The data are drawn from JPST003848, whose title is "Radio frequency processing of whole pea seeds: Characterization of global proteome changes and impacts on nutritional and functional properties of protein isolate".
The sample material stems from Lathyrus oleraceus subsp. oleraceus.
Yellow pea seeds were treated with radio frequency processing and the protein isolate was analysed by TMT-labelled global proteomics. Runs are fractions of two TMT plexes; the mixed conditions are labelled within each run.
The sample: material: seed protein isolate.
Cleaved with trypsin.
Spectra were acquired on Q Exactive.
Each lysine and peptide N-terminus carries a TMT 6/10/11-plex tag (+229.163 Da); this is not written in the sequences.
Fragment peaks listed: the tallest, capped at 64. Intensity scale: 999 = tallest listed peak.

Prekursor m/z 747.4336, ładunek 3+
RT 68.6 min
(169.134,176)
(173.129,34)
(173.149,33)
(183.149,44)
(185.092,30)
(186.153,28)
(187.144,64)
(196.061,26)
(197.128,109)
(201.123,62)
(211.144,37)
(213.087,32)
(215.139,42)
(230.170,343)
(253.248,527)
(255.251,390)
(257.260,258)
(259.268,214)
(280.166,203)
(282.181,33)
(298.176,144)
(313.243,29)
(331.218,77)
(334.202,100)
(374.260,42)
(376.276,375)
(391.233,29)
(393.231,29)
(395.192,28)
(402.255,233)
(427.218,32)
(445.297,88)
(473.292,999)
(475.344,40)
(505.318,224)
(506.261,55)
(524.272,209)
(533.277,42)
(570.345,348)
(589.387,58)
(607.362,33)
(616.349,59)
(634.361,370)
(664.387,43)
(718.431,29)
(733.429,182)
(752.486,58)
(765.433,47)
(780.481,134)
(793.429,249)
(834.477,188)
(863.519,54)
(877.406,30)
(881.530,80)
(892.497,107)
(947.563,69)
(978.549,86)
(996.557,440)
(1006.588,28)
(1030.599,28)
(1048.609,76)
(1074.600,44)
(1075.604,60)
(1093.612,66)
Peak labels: y1 (376.276); y2 (505.318); y3 (634.361); y4 (733.429); y5 (834.477); y6 (947.563); y7 (1048.609); b1 (331.218); b2 (402.255); b3 (473.292); b4 (570.345); b6 (780.481); b7 (881.530); b8 (996.557); b9 (1093.612); y3-H2O (616.349); y7-H2O (1030.599); b7-H2O (863.519); b8-H2O (978.549); b9-H2O (1075.604); a2 (374.260); a3 (445.297); a6 (752.486); int. PV-CO (169.134); int. VT-CO (173.129); int. PL-CO (183.149); int. DP-CO (185.092); int. LT-CO (187.144); int. PV (197.128); int. VT (201.123); int. PL (211.144); int. DP (213.087); int. LT (215.139); int. PVT-H2O (280.166); int. PVT (298.176); int. PLTD (427.218); int. PPLTD (524.272); tag ion (230.170)
Proposed peptide: TAAPPLTDPVTLTVEEK (firm)
Molecular formula: C95[13C]8H172N20[15N]2O32 | Monoisotopic mass: 2239.2717 Da | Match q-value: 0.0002 | Measured neutral mass: 2239.279 Da | Stretches of unproven order: P5-L6